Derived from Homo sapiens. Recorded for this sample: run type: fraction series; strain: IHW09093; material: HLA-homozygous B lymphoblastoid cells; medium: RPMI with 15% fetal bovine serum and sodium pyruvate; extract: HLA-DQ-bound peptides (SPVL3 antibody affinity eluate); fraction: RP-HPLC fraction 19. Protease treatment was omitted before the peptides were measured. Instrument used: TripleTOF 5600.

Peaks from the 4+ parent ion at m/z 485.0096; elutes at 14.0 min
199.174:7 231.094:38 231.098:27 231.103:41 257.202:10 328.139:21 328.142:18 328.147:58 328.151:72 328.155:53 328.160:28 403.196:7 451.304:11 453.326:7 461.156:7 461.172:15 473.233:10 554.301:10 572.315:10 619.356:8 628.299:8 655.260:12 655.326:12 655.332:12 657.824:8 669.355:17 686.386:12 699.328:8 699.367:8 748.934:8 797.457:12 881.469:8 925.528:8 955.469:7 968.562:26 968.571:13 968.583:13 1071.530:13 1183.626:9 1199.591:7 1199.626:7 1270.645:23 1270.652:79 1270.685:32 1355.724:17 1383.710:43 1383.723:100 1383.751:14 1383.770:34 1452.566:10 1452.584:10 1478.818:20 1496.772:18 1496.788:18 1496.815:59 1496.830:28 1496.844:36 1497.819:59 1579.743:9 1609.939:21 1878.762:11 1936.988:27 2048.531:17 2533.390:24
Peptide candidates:
  AKKDEPKSGEEALIIPPD, 0.90
Formula: C85H141N21O30
Theoretical neutral mass: 1936.0153 Da
Mass error: -3.1 ppm
Intensity explained: 20%
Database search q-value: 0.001
Observed mass: 1936.009 Da
Peak assignments:
199.174 7 ?
231.094 38 ?
231.098 27 y2
231.103 41 ?
257.202 10 ?
328.139 21 ?
328.142 18 ?
328.147 58 ?
328.151 72 y3
328.155 53 ?
328.160 28 ?
403.196 7 ?
451.304 11 ?
453.326 7 ?
461.156 7 ?
461.172 15 ?
473.233 10 ?
554.301 10 ?
572.315 10 b5
619.356 8 ?
628.299 8 PKSGEE internal
655.260 12 ?
655.326 12 ?
655.332 12 ?
657.824 8 ?
669.355 17 b6
686.386 12 ?
699.328 8 ?
699.367 8 ?
748.934 8 ?
797.457 12 b7
881.469 8 ?
925.528 8 ?
955.469 7 ?
968.562 26 ?
968.571 13 ?
968.583 13 ?
1071.530 13 ?
1183.626 9 ?
1199.591 7 b11
1199.626 7 ?
1270.645 23 b12
1270.652 79 ?
1270.685 32 ?
1355.724 17 a13
1383.710 43 b13
1383.723 100 ?
1383.751 14 ?
1383.770 34 ?
1452.566 10 ?
1452.584 10 ?
1478.818 20 b14-H2O
1496.772 18 ?
1496.788 18 b14
1496.815 59 ?
1496.830 28 ?
1496.844 36 ?
1497.819 59 ?
1579.743 9 ?
1609.939 21 ?
1878.762 11 ?
1936.988 27 ?
2048.531 17 ?
2533.390 24 ?